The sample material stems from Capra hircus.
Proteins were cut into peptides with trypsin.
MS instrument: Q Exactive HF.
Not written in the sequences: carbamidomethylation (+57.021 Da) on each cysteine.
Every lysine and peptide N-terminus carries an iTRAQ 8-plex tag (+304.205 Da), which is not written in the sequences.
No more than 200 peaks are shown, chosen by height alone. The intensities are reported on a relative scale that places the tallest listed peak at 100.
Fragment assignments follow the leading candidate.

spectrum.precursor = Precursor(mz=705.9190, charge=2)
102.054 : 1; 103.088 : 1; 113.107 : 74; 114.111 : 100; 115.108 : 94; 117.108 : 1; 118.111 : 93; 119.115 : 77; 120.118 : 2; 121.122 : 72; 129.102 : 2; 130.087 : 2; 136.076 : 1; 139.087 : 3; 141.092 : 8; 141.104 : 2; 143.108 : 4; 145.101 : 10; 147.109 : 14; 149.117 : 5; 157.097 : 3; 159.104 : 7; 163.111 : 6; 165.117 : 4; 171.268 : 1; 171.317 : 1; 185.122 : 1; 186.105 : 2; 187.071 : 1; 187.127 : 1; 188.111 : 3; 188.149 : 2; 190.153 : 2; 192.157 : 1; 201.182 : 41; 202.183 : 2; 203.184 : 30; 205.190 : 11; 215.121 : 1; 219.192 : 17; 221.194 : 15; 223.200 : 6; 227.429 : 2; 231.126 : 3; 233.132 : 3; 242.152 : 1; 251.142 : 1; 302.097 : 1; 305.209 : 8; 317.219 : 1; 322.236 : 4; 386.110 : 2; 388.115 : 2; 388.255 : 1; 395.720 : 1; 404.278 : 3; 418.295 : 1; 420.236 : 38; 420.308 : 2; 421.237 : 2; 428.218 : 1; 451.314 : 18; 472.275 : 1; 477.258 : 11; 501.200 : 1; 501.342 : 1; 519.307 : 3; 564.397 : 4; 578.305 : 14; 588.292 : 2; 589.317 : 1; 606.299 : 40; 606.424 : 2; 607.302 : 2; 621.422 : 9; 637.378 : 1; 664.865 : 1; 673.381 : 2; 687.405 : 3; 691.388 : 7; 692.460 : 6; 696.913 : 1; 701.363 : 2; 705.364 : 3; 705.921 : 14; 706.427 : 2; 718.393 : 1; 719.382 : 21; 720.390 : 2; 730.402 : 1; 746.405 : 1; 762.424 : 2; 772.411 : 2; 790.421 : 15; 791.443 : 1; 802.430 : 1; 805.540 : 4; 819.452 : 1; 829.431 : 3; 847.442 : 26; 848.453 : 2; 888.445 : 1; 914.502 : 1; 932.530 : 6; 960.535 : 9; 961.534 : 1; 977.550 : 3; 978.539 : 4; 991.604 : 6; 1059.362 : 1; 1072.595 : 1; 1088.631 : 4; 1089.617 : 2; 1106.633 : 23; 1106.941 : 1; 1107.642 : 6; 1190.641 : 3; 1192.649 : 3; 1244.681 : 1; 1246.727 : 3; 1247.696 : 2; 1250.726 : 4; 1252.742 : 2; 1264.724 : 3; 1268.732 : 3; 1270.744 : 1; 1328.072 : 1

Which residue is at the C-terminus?
K = lysine.

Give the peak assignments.
y1 = 451.31 | y2 = 564.40 | y3 = 621.42 | y4 = 692.46 | y5 = 805.54 | y7 = 991.60 | b1 = 420.24 | b2 = 477.26 | b3 = 606.30 | b4 = 719.38 | b5 = 790.42 | b6 = 847.44 | b3-H2O = 588.29 | b5-H2O = 772.41 | b6-H2O = 829.43 | a3 = 578.31 | a4 = 691.39 | a5 = 762.42 | a6 = 819.45 | precursor-H2O(2+) = 696.91 | precursor(2+) = 705.92 | int. GE = 187.07 | imm(E) = 102.05 | intact tag = 305.21 | tag reporter = 113.11 | tag reporter = 114.11 | tag reporter = 115.11 | tag reporter = 117.11 | tag reporter = 118.11 | tag reporter = 119.12 | tag reporter = 120.12 | tag reporter = 121.12 | b1 isotope = 421.24 | b3 isotope = 607.30 | precursor(2+) isotope = 706.43 | b4 isotope = 720.39 | b6 isotope = 848.45

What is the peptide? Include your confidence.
{"DGELAGLK": "99%"}

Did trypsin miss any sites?
No site was missed.

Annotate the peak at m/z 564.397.
The peak at m/z 564.397 is the ion y2, which here means the last 2 residues (LK), charge 1+.